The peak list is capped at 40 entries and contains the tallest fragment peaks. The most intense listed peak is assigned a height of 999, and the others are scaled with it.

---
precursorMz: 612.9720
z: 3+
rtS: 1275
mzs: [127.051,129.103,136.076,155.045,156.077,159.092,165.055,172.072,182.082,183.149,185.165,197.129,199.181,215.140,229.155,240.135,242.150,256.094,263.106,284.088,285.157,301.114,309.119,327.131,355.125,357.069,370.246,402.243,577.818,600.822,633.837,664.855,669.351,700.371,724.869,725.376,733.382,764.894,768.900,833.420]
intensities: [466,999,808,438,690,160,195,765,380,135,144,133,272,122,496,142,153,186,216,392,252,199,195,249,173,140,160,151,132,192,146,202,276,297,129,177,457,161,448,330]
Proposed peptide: GNEAQAARDELQRIEH (prob. 90%)
Molecular formula: C74H121N27O28
Monoisotopic mass: 1835.8874 Da
Error: +3.7 ppm
Share of listed intensity explained: 39%
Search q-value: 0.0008
Protein match: Uncharacterized protein (NITMOv2_0954, A0A0K2G8V4)
Species: Nitrospira moscoviensis
Residues the ladder does not order: G1-N2, A7-E15
Fragment ions:
156.077	y1
633.837	y10++
669.351	y11++
733.382	y12++
768.900	y13++
833.420	y14++
172.072	b2
301.114	b3
724.869	y12-NH3++
155.045	b2-NH3
284.088	b3-NH3
355.125	b4-NH3
725.376	y12-NH3++ iso1

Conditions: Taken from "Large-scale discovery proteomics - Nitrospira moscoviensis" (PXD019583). organism=Nitrospira moscoviensis. The sample: strain: M-1; genome: NZ_CP011801.1; material: cells; medium: NOB mineral salts medium with nitrite; setting: membrane bioreactor, steady state; extract: membrane protein fraction (DDM solubilised). Protein cleavage by chymotrypsin. The instrument in this experiment was Q Exactive.